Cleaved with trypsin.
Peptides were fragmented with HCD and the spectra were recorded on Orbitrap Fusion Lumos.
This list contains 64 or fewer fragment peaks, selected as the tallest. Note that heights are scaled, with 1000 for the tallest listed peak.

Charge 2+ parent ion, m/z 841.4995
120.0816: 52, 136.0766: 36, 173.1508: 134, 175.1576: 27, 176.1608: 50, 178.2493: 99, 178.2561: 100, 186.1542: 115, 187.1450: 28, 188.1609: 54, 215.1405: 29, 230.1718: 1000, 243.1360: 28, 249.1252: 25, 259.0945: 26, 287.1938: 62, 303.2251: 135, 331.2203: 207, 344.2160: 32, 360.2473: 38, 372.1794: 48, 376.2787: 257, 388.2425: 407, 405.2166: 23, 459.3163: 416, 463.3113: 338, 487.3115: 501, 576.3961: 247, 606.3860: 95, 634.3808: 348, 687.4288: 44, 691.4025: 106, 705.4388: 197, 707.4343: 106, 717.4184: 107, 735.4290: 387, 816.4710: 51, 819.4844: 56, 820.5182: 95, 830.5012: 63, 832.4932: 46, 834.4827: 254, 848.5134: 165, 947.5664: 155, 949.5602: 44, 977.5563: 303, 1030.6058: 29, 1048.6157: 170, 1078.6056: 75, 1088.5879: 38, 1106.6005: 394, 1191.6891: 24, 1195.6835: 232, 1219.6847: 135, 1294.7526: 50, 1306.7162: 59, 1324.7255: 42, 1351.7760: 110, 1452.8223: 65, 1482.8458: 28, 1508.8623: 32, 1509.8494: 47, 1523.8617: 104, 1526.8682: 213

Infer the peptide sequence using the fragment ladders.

From precursor m/z 841.4995 and charge 2+, the neutral mass comes to 1680.984 Da.

y series read C-terminus first; origin at water plus a proton (19.018):
y1 376.2787: +357.2609 = K(+229.16)
y2 463.3113: +87.0326 = S
y3 576.3961: +113.0848 = L/I
y4 705.4388: +129.0427 = E
y5 834.4827: +129.0439 = E
y6 947.5664: +113.0837 = L/I
y7 1048.6157: +101.0493 = T
y8 1195.6835: +147.0678 = F
y9 1294.7526: +99.0691 = V
y10 1351.7760: +57.0234 = G
From the final y ion to the whole peptide (MH+): 330.22 = T with the terminal +229.16

b fragments, read from the N-terminus, starting with one proton (1.007):
b1 331.2203: +330.2130 = T with the terminal +229.16
b2 388.2425: +57.0222 = G
b3 487.3115: +99.0690 = V
b4 634.3808: +147.0693 = F
b5 735.4290: +101.0482 = T
b6 848.5134: +113.0844 = L/I
b7 977.5563: +129.0429 = E
b8 1106.6005: +129.0442 = E
b9 1219.6847: +113.0842 = L/I
b10 1306.7162: +87.0315 = S
Gap from the last b ion to MH+ - H2O: 357.26 = K(+229.16)

The matched peptide is [TMT6plex]-TGVFTIEELSK[TMT6plex], calculated mass 1680.970 Da. The ladders do not distinguish L from I.

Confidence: confident
Peak labels: y1 376.2787; y2 463.3113; y3 576.3961; y4 705.4388; y5 834.4827; y6 947.5664; y7 1048.6157; y8 1195.6835; y9 1294.7526; y10 1351.7760; b1 331.2203; b2 388.2425; b3 487.3115; b4 634.3808; b5 735.4290; b6 848.5134; b7 977.5563; b8 1106.6005; b9 1219.6847; b10 1306.7162; y4-H2O 687.4288; y5-H2O 816.4710; y7-H2O 1030.6058; b5-H2O 717.4184; b6-H2O 830.5012; b8-H2O 1088.5879; a1 303.2251; a2 360.2473; a3 459.3163; a4 606.3860; a5 707.4343; a6 820.5182; a7 949.5602; a8 1078.6056; a9 1191.6891; prec-H2O^2 832.4932; int. TI-CO 187.1450; int. TI 215.1405; int. IE 243.1360; int. FT 249.1252; int. EE 259.0945; int. IEE 372.1794; int. GVFT 405.2166; Imm-F 120.0816; cleaved tag 230.1718